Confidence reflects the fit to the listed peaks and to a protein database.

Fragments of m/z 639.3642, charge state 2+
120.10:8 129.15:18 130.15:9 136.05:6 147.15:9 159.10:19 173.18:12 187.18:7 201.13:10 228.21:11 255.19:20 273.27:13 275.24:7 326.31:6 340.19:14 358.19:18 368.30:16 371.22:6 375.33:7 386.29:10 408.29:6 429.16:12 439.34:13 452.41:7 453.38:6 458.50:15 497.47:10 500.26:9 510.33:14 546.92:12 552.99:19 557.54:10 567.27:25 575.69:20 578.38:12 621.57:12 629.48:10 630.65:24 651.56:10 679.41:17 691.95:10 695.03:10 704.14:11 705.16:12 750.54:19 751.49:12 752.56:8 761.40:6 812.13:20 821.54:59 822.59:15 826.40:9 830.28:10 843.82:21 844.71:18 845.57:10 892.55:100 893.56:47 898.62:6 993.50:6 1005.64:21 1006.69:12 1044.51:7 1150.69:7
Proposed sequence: GAGSIAAATGFVKK
How sure: 0.99
Runners-up: none found
Precursor mass error: -0.1 ppm
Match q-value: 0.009
Protein: Alpha-synuclein (SNCA, P37840)
Position in protein: 84-97
Peptide ends: one end was not made by the enzyme
Stretches of unproven order: G1-A2, G10-V12
Peak labels: 120.10 [imm(F)]; 129.15 [b2]; 147.15 [y1]; 255.19 [b4-H2O]; 273.27 [b4]; 275.24 [y2]; 358.19 [a5]; 368.30 [b5-H2O]; 386.29 [b5]; 439.34 [b6-H2O]; 510.33 [b7-H2O]; 546.92 [y11^2]; 578.38 [y5]; 630.65 [prec-H2O^2]; 679.41 [y6]; 750.54 [y7]; 821.54 [y8]; 822.59 [y8 isotope]; 892.55 [y9]; 893.56 [y9 isotope]; 1005.64 [y10]; 1006.69 [y10 isotope]

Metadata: Taxonomy: Homo sapiens. The sample: method: HCD, ion trap MS2, MaxQuant peak list partition of pooled runs; content: spectra pooled from all runs. The protease used was trypsin. Expect fragment mass errors of up to 0.5 m/z.